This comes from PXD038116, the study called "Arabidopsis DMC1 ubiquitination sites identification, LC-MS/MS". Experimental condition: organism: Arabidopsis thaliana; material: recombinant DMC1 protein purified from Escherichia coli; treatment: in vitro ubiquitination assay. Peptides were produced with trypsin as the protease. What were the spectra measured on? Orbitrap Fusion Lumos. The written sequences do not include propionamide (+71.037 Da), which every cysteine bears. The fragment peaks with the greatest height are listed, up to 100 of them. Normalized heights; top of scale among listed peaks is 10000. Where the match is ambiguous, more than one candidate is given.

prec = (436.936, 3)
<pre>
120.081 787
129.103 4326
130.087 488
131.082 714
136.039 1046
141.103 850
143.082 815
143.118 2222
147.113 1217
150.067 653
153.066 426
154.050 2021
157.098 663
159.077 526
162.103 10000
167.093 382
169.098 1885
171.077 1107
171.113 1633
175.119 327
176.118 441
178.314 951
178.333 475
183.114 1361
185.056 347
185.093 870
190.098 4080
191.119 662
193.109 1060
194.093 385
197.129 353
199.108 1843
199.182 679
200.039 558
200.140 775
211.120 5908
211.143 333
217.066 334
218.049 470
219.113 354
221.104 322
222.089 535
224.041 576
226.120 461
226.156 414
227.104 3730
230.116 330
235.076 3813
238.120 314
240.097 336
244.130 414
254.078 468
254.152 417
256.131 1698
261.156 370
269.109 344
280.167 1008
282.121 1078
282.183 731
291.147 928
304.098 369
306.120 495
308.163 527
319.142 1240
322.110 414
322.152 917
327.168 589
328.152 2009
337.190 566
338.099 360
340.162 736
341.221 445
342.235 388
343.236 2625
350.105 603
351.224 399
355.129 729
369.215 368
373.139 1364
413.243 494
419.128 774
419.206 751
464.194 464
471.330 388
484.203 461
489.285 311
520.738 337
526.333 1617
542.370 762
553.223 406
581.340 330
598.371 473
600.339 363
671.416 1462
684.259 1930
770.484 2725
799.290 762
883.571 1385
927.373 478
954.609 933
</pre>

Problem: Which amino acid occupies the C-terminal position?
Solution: Lysine [K].

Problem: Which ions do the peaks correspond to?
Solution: 129.103 y1-H2O+, 130.087 y1-NH3+, 143.118 a2+, 147.113 y1+, 171.113 b2+, 337.190 b4-H2O+, 343.236 y3+, 351.224 y10+++, 471.330 y4+, 526.333 y10++, 542.370 y5+, 671.416 y6+, 770.484 y7+, 883.571 y8+, 954.609 y9+

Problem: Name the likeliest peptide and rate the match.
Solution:
  VASPAIVEAKPVK, probability 0.99